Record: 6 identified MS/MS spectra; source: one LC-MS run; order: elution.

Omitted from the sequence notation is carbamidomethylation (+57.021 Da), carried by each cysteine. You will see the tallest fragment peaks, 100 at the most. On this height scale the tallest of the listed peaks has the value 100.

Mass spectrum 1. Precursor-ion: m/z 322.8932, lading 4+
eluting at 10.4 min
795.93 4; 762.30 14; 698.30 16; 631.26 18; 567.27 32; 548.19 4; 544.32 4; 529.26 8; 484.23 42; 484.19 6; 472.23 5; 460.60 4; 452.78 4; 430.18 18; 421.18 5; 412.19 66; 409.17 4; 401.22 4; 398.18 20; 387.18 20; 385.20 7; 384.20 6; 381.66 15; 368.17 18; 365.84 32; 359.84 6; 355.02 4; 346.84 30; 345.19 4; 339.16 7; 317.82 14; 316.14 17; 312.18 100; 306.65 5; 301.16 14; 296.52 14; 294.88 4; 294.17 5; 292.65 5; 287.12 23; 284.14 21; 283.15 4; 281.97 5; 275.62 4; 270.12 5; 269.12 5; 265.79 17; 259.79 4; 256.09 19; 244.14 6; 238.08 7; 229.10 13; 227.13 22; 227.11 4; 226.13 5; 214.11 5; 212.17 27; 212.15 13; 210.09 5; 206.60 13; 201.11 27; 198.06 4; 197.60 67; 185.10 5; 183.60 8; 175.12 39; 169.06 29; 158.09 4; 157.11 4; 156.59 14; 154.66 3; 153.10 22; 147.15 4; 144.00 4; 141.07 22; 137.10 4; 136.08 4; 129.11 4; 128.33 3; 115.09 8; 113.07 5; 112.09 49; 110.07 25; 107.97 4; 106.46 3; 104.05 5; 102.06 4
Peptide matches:
1. EGSRPMM(+15.99)GDHR - high, 99%
Bond coverage: 10 of 10 | Source protein: Scaffold attachment factor B2 (SAFB2, Q14151)
What each peak is: 102.06 a1, 104.05 imm(M), 110.07 imm(H), 112.09 imm(R-NH3), 129.11 imm(R), 156.59 y2(2+), 157.11 y1-H2O, 158.09 y1-NH3, 169.06 b2-H2O, 175.12 y1, 201.11 internal-PM-CO, 206.60 b4-H2O(2+), 214.11 y3(2+), 226.13 internal-SR-H2O, 229.10 internal-PM, 244.14 internal-SR, 256.09 b3-H2O, 283.15 internal-GSR-H2O, 284.14 y5-CH4SO(2+), 287.12 y7(3+), 294.17 y2-H2O, 301.16 internal-GSR, 312.18 y2, 316.14 y5(2+), 339.16 y8(3+), 368.17 y9(3+), 381.66 y6(2+), 385.20 internal-RPM, 387.18 y10(3+), 398.18 y7-CH4SO(2+), 412.19 b4-H2O, 421.18 y7-H2O(2+), 430.18 y7(2+), 472.23 internal-SRPM, 484.23 y4, 548.19 internal-PMM(+15.99)GD, 567.27 y5-CH4SO, 631.26 y5, 698.30 y6-CH4SO, 762.30 y6

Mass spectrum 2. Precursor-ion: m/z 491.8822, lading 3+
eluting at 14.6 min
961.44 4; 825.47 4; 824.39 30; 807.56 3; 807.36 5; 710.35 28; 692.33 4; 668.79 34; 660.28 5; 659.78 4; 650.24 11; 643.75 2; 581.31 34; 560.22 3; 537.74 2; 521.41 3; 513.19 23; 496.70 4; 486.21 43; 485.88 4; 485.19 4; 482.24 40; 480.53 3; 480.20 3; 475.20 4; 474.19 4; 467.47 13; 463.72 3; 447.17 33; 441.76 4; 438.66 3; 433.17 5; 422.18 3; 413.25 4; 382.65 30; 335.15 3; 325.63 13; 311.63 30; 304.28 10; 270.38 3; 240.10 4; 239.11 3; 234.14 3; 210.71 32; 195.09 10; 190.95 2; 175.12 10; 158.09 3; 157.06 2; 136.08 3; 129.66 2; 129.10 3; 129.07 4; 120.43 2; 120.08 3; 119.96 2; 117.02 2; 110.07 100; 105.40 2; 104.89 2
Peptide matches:
1. HGGTCHNEVGSYR - high, 99%
Bond coverage: 8 of 12 | Source protein: Neurogenic locus notch homolog protein 1 (NOTCH1, P46531)
What each peak is: 110.07 imm(H), 136.08 imm(Y), 158.09 y1-NH3, 175.12 y1, 195.09 b2, 325.63 b6(2+), 335.15 b4-H2O, 382.65 b7(2+), 438.66 b8-NH3(2+), 447.17 b8(2+), 482.24 y4, 485.19 a5, 485.88 precursor-H2O(3+), 486.21 precursor-NH3(3+), 496.70 b9(2+), 513.19 b5, 581.31 y5, 650.24 b6, 659.78 y12-H2O(2+), 660.28 y12-NH3(2+), 668.79 y12(2+), 692.33 y6-H2O, 710.35 y6, 807.36 y7-NH3, 824.39 y7, 961.44 y8

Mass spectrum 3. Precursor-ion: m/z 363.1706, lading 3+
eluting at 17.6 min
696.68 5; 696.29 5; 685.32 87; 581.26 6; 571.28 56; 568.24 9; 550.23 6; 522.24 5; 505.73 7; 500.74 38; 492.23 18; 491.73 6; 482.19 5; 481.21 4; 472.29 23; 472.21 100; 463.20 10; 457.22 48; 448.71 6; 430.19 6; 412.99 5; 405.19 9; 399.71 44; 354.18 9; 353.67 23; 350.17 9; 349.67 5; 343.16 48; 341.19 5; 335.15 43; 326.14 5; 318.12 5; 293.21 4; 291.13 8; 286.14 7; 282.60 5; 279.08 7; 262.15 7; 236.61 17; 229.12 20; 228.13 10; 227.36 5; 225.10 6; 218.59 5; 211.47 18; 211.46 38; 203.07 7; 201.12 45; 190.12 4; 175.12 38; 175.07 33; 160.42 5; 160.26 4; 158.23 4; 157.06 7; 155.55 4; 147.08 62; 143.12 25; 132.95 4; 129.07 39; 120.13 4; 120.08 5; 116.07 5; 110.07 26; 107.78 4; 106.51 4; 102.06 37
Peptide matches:
1. SSDLNVHCR - high, 99%
Bond coverage: 8 of 8 | Source protein: Zinc finger protein 45 (ZNF45, Q02386)
What each peak is: 110.07 imm(H), 147.08 a2, 157.06 b2-H2O, 175.07 b2, 175.12 y1, 201.12 internal-DL-CO, 203.07 internal-SD, 228.13 internal-LN, 229.12 internal-DL, 236.61 y3(2+), 286.14 y4(2+), 318.12 y2-NH3, 335.15 y2, 343.16 y5(2+), 399.71 y6(2+), 430.19 internal-SDLN, 448.71 y7-NH3(2+), 457.22 y7(2+), 472.21 y3, 491.73 y8-H2O(2+), 492.23 y8-NH3(2+), 500.74 y8(2+), 571.28 y4, 685.32 y5

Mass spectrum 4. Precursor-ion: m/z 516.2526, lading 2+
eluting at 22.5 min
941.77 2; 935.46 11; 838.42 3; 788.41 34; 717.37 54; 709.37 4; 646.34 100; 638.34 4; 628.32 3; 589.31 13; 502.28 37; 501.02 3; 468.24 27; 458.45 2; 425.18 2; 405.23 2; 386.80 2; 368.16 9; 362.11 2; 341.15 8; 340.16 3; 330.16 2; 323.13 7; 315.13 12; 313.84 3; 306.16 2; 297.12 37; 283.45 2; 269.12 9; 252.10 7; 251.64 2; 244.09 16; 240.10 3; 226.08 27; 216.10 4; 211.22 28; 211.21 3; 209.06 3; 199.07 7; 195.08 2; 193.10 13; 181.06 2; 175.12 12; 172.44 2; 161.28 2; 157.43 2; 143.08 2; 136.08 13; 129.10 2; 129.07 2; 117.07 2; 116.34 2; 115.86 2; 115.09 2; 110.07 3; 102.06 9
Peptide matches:
1. ENAAGSPVMR - high, 99%
Bond coverage: 8 of 9 | Source protein: Endothelial cell-specific molecule 1 (ESM1, Q9NQ30)
What each peak is: 102.06 a1, 115.09 internal-AA-CO, 129.07 internal-AG, 143.08 internal-AA, 175.12 y1, 216.10 a2, 226.08 b2-H2O, 244.09 b2, 297.12 b3-H2O, 306.16 y2, 315.13 b3, 368.16 b4-H2O, 405.23 y3, 425.18 b5-H2O, 502.28 y4, 589.31 y5, 628.32 y6-H2O, 646.34 y6, 717.37 y7, 788.41 y8

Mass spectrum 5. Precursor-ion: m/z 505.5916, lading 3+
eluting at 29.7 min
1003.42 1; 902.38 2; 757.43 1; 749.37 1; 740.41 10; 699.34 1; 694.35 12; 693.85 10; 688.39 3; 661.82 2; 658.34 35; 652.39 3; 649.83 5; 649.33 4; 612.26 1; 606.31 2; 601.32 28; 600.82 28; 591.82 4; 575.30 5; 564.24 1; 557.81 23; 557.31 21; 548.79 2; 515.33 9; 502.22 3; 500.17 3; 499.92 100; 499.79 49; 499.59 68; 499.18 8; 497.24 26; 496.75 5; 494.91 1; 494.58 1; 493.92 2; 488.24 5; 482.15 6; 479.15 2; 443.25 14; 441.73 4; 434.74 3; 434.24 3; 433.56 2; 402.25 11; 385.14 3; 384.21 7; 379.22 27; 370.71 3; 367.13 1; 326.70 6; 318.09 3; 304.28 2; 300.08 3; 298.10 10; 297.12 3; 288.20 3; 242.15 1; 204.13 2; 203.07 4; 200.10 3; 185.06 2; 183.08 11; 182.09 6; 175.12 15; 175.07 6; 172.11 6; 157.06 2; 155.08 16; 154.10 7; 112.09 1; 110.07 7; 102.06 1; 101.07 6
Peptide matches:
1. QADSDLQPLRSER - high, 99%
Bond coverage: 9 of 12 | Source protein: Zinc finger protein 518B (ZNF518B, Q9C0D4)
What each peak is: 101.07 a1, 102.06 imm(E), 112.09 imm(R-NH3), 172.11 a2, 175.07 internal-DS-CO, 175.12 y1, 182.09 b2-H2O, 183.08 b2-NH3, 185.06 internal-DS-H2O, 200.10 b2, 203.07 internal-DS, 242.15 internal-LQ, 297.12 b3-H2O, 298.10 b3-NH3, 300.08 internal-DSD-H2O, 318.09 internal-DSD, 370.71 y6-NH3(2+), 379.22 y6(2+), 385.14 b4-NH3, 434.24 y7-H2O(2+), 434.74 y7-NH3(2+), 443.25 y7(2+), 499.18 b5-H2O, 499.59 precursor-H2O(3+), 499.79 y8(2+), 499.92 precursor-H2O(3+) 13C, 500.17 b5-NH3, 548.79 y9-NH3(2+), 557.31 y9(2+), 557.81 y9(2+) 13C, 591.82 y10-H2O(2+), 600.82 y10(2+), 601.32 y10(2+) 13C, 606.31 b11(2+), 612.26 b6-H2O, 649.33 y11-H2O(2+), 649.83 y11-NH3(2+), 658.34 y11(2+), 661.82 b12-H2O(2+), 693.85 y12(2+), 694.35 y12(2+) 13C, 740.41 y6-NH3, 757.43 y6

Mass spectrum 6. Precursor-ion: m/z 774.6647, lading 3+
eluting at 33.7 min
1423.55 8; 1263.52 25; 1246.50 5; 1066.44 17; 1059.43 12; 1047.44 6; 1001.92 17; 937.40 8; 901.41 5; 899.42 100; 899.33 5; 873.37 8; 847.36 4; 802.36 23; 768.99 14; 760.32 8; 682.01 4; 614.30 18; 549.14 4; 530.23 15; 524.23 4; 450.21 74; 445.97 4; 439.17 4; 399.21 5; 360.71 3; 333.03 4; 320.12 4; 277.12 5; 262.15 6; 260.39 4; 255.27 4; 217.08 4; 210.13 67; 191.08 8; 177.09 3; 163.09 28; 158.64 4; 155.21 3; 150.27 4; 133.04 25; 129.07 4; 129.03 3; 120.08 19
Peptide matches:
1. (+43.01)-FEEQNRAESECPGMNTHSR - high, 99%
Bond coverage: 12 of 18 | Source protein: Microphthalmia-associated transcription factor (MITF, O75030)
What each peak is: 120.08 imm(F), 133.04 imm(C(cam)), 163.09 a1, 191.08 b1, 217.08 internal-ES, 262.15 y2, 320.12 b2, 399.21 y3, 450.21 y8(2+), 524.23 b8(2+), 530.23 y9(2+), 614.30 y5, 768.99 precursor-NH3(3+), 802.36 y7, 847.36 b6, 873.37 y15(2+), 899.42 y8, 937.40 y16(2+), 1001.92 y17(2+), 1047.44 b8, 1059.43 y9, 1066.44 y18(2+), 1246.50 b10-NH3, 1263.52 b10, 1423.55 b11

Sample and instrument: Source species: Homo sapiens. U2OS cells expressing lysine-deficient tagged SUMO; SUMO conjugates purified, digested, SUMO-modified peptides enriched and analysed unfractionated and in fractions by nanoLC-MS/MS on a Q Exactive HF. Conditions of this sample: strain: U2OS; material: cells; method: Q Exactive HF; fraction: F1. Protein digestion was performed with trypsin. The technique used to fragment the peptides was HCD.